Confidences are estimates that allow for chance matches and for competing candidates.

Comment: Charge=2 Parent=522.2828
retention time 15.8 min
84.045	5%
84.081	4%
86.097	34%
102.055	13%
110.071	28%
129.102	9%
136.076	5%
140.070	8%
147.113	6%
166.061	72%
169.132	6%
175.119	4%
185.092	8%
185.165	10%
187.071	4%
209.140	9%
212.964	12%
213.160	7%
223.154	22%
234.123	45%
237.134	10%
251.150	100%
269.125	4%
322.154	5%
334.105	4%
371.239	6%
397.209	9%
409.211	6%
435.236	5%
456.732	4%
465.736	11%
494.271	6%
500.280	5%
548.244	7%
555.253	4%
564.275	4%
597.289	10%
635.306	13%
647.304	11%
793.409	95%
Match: IHPVSTM(diox)VK
Assignment confidence: probable, 90%
Mods: dioxidation on M7 | Molecular formula: C45H78N12O14S | Matched intensity: 56% | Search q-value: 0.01 | Observed mass: 1042.551 Da | Stretches of unproven order: P3-V4, S5-T6, M7-V8
Fragment ions:
84.045	5% n/a
84.081	4% imm(K-NH3)
86.097	34% imm(L/I)
102.055	13% n/a
110.071	28% imm(H)
129.102	9% y1-H2O
136.076	5% n/a
140.070	8% n/a
147.113	6% y1
166.061	72% n/a
169.132	6% n/a
175.119	4% n/a
185.092	8% n/a
185.165	10% n/a
187.071	4% n/a
209.140	9% n/a
212.964	12% n/a
213.160	7% n/a
223.154	22% a2
234.123	45% n/a
237.134	10% n/a
251.150	100% b2
269.125	4% n/a
322.154	5% n/a
334.105	4% n/a
371.239	6% n/a
397.209	9% y7 2+
409.211	6% y3
435.236	5% n/a
456.732	4% y8-H2O 2+
465.736	11% y8 2+
494.271	6% n/a
500.280	5% n/a
548.244	7% n/a
555.253	4% n/a
564.275	4% n/a
597.289	10% y5
635.306	13% n/a
647.304	11% internal PVSTM(diox)V
793.409	95% y7

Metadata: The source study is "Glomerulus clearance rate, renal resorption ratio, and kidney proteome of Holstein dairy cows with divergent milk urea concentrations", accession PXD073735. The analysed material came from Bos taurus. Conditions of this sample: strain: German Holstein; material: kidney cortex and medulla; medium: total mixed ration, 15% crude protein. Peptides were generated by digestion with trypsin. Mass spectrometer used: Q Exactive HF.